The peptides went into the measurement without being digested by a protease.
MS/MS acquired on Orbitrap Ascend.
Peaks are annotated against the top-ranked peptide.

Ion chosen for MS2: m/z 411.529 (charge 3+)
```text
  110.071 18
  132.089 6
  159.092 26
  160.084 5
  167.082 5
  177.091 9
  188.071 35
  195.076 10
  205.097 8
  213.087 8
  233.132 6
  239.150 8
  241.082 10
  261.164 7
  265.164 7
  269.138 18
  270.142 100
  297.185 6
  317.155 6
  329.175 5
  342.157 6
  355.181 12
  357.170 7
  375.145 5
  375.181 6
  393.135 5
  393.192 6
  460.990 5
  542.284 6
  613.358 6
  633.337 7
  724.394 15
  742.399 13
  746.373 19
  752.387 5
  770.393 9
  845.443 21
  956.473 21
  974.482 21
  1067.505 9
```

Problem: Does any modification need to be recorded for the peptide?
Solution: No, none.

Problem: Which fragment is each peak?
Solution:
205.097	y1 +W
342.157	y2 +H
746.373	y5 +RFT
845.443	y6 +V
974.482	y7 +E
956.473	y7-H2O
241.082	b2-H2O
542.284	internal RFTH
110.071	imm(H)
159.092	imm(W)

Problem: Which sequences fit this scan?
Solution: EEEVRFTHW [almost certain]

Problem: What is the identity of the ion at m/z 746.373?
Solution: The ion y5 accounts for m/z 746.373: the last 5 residues (RFTHW), charge 1+.

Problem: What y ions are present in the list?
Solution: y1, y2, y5, y6 and y7.

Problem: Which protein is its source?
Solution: Macrophage mannose receptor 1 (MRC1, P22897), residues 581 to 589.